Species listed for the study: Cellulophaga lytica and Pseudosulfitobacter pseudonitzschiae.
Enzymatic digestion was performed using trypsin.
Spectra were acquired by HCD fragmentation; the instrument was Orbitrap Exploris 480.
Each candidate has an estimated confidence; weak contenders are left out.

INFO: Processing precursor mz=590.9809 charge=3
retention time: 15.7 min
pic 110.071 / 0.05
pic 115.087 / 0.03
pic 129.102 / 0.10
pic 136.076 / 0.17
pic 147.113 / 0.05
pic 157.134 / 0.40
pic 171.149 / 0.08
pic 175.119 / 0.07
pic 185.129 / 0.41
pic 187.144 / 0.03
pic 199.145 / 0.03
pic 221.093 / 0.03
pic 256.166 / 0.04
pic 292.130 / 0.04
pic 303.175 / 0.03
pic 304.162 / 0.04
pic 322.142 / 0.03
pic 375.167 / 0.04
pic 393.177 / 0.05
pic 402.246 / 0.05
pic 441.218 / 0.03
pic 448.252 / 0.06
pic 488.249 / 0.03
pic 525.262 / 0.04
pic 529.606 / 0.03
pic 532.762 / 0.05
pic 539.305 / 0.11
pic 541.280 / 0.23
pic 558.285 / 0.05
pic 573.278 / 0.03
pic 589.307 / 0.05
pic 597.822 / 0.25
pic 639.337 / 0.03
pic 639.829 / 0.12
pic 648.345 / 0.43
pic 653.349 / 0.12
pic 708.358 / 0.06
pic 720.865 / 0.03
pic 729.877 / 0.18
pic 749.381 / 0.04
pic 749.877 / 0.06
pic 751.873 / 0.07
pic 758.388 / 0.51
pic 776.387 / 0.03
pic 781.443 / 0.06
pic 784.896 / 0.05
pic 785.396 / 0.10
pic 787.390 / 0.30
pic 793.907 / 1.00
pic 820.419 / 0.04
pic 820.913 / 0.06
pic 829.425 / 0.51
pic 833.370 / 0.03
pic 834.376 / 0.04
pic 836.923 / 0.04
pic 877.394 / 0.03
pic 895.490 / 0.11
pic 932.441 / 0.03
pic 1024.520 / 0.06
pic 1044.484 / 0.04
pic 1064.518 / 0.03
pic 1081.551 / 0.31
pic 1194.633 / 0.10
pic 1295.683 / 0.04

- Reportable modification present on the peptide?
  Nope.

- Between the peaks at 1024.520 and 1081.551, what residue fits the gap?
  That is a gap of 57.031, so it matches glycine (G) (residue mass 57.021).

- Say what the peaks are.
  immonium H at 110.071, immonium Y at 136.076, a2 at 157.134, y1 at 175.119, b2 at 185.129, int. GY at 221.093, b3 at 256.166, int. AGY at 292.130, int. GYT at 322.142, int. AGYT at 393.177, y3 at 402.246, y7²⁺ at 448.252, y14³⁺ at 529.606, y9-NH3²⁺ at 532.762, y4 at 539.305, y9²⁺ at 541.280, y10-NH3²⁺ at 589.307, y10²⁺ at 597.822, y11-H2O²⁺ at 639.337, y11-NH3²⁺ at 639.829, y11²⁺ at 648.345, y5 at 653.349, y12-H2O²⁺ at 720.865, y12²⁺ at 729.877, y13-H2O²⁺ at 749.381, y13-NH3²⁺ at 749.877, y13²⁺ at 758.388, y6 at 781.443, y14-H2O²⁺ at 784.896, y14-NH3²⁺ at 785.396, y14²⁺ at 793.907, y15-H2O²⁺ at 820.419, y15-NH3²⁺ at 820.913, y15²⁺ at 829.425, y7 at 895.490, y8 at 1024.520, y9-NH3 at 1064.518, y9 at 1081.551, y10 at 1194.633, y11 at 1295.683

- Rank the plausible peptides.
  * LAAGYTLGENKNHNLR 99%